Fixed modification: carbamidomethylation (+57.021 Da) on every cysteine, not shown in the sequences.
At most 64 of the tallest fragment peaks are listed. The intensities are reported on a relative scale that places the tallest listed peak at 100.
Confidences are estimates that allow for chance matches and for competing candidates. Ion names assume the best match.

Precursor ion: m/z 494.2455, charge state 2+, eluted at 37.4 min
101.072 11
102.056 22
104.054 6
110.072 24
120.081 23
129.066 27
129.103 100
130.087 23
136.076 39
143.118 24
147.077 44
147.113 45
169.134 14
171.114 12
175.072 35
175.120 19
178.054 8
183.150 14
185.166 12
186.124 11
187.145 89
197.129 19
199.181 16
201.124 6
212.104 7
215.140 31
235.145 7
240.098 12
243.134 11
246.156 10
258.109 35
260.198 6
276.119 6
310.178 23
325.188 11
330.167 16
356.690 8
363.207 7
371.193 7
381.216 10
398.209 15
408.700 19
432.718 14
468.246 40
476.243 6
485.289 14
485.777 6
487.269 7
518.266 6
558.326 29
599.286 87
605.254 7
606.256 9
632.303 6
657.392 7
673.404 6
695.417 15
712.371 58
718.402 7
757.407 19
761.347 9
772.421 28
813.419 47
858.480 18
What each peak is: 147.113 = y1, 310.178 = y2, 381.216 = y3, 468.246 = y4, 599.286 = y5, 712.371 = y6, 356.690 = y6(2+), 813.419 = y7, 175.072 = b2, 276.119 = b3, 129.103 = y1-H2O, 130.087 = y1-NH3, 398.209 = y7-H2O(2+), 258.109 = b3-H2O, 371.193 = b4-H2O, 147.077 = a2, 104.054 = immonium M, 136.076 = immonium Y
Sequence: SSTLMSAYK [99%]
Molecular formula: C42H70N10O15S; Error: +2.2 ppm; Intensity explained: 47%; Backbone bonds with an ion: 7 of 8; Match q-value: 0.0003; Observed mass: 986.476 Da; Residues the ladder does not order: none

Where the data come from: The sample was prepared from Cohnella sp. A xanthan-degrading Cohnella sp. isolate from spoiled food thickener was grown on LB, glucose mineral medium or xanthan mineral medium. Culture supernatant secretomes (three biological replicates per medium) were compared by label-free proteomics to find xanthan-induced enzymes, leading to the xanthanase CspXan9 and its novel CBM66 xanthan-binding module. Conditions of this sample: strain: 56 VKM B-36720; genome: JAZDQE000000000; material: culture supernatant (secretome); extract: in-gel tryptic digest. Enzyme used for proteolysis: trypsin. Data were collected with HCD fragmentation on Q Exactive HF.